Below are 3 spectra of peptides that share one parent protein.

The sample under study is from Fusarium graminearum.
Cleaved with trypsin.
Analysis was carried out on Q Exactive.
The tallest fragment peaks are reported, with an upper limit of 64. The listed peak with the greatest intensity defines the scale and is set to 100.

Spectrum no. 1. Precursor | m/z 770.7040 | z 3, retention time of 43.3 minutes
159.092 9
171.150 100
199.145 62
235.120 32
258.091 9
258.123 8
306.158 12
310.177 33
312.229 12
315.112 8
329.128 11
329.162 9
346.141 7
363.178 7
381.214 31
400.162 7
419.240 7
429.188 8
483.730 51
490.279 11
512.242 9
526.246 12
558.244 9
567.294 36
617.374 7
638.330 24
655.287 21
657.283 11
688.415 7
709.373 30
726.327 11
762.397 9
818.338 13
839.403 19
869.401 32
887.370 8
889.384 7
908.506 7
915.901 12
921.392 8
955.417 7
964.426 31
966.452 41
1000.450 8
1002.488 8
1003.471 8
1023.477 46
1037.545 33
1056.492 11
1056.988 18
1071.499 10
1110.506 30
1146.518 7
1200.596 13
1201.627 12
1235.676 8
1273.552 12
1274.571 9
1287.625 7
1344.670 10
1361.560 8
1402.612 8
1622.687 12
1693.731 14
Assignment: VVIAPHAGYEYSGPC(cam)AAWAYK, probability 0.99
Matched peaks:
159.092 → imm. W
171.150 → a_2
199.145 → b_2
235.120 → int. PH
258.091 → int. PC(cam)
258.123 → int. AW
306.158 → int. APH
310.177 → y_2
312.229 → b_3
315.112 → int. GPC(cam)
329.128 → int. PC(cam)A
329.162 → int. AAW
363.178 → int. PHAG
381.214 → y_3
400.162 → int. PC(cam)AA
419.240 → int. IAPH
429.188 → int. HAGY
483.730 → y_8(2+)
512.242 → y_9(2+)
567.294 → y_4
617.374 → b_6
638.330 → y_5
655.287 → int. PHAGYE
657.283 → int. PC(cam)AAWA
688.415 → b_7
709.373 → y_6
869.401 → y_7
908.506 → b_9
915.901 → y_16(2+)
955.417 → y_17-H2O(2+)
964.426 → y_17(2+)
966.452 → y_8
1023.477 → y_9
1037.545 → b_10
1056.492 → y_19(2+)
1056.988 → y_19(2+)+i
1110.506 → y_10
1200.596 → b_11
1287.625 → b_12
1344.670 → b_13
1402.612 → y_12
1622.687 → y_14
1693.731 → y_15

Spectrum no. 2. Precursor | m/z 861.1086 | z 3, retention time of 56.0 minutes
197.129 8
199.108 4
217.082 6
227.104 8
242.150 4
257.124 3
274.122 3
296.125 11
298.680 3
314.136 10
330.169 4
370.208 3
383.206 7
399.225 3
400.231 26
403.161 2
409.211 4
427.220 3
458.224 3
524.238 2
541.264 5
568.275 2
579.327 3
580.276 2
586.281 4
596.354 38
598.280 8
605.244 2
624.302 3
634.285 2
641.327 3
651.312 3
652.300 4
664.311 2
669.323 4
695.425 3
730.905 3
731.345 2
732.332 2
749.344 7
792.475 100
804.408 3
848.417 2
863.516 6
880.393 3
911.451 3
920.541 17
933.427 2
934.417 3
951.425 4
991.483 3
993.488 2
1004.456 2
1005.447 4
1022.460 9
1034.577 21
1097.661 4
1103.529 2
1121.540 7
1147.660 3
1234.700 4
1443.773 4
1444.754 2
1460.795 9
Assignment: SELQQYMAAVPESINGAPVPVPGAR, probability 0.99
Matched peaks:
197.129 → int. VP
199.108 → int. PE-CO
217.082 → b_2
227.104 → int. PE
242.150 → int. LQ
257.124 → int. QQ
274.122 → int. MAA
296.125 → int. PES-H2O
298.680 → y_6(2+)
314.136 → int. PES
330.169 → b_3
370.208 → int. LQQ
383.206 → y_4-NH3
400.231 → y_4
427.220 → int. PESI
458.224 → b_4
541.264 → int. PESIN
568.275 → b_5-H2O
579.327 → y_6-NH3
586.281 → b_5
596.354 → y_6
695.425 → y_7
730.905 → y_15(2+)
731.345 → b_6-H2O
732.332 → b_6-NH3
749.344 → b_6
792.475 → y_8
863.516 → y_9
880.393 → b_7
920.541 → y_10
933.427 → b_8-H2O
951.425 → b_8
1004.456 → b_9-H2O
1005.447 → b_9-NH3
1022.460 → b_9
1034.577 → y_11
1103.529 → b_10-H2O
1121.540 → b_10
1147.660 → y_12
1234.700 → y_13
1443.773 → y_15-NH3
1460.795 → y_15

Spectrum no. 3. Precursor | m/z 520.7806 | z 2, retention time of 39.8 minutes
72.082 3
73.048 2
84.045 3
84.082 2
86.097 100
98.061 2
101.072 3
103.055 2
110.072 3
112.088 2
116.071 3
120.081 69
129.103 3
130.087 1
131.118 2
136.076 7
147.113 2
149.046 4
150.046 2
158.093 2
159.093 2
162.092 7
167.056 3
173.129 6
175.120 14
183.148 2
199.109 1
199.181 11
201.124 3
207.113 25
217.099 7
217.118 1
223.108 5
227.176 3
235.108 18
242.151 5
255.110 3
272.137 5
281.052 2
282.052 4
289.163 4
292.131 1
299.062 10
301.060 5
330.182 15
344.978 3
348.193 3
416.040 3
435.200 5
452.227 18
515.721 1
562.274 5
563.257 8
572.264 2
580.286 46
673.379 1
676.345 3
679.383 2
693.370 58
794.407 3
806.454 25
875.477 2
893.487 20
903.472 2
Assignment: FSIIQYNR, probability 0.99
Matched peaks:
84.045 → imm. Q-NH3
86.097 → imm. L/I
101.072 → imm. Q
112.088 → imm. R-NH3
120.081 → imm. F
136.076 → imm. Y
158.093 → y_1-NH3
173.129 → int. SI-CO
175.120 → y_1
199.181 → int. II-CO
201.124 → int. SI
207.113 → a_2
217.099 → b_2-H2O
227.176 → int. II
235.108 → b_2
242.151 → int. IQ
272.137 → y_2-NH3
289.163 → y_2
292.131 → int. QY
330.182 → b_3-H2O
348.193 → b_3
435.200 → y_3-NH3
452.227 → y_3
562.274 → y_4-H2O
563.257 → y_4-NH3
580.286 → y_4
676.345 → y_5-NH3
693.370 → y_5
806.454 → y_6
875.477 → y_7-H2O
893.487 → y_7

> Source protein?
Chromosome 1, complete genome (FG00949.1, I1RBM1, Gibberella zeae).

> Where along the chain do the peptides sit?
SELQQYMAAVPESINGAPVPVPGAR (22-46), VVIAPHAGYEYSGPCAAWAYK (47-67), FSIIQYNR (295-302).

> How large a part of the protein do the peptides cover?
54 of 323 residues covered (17%).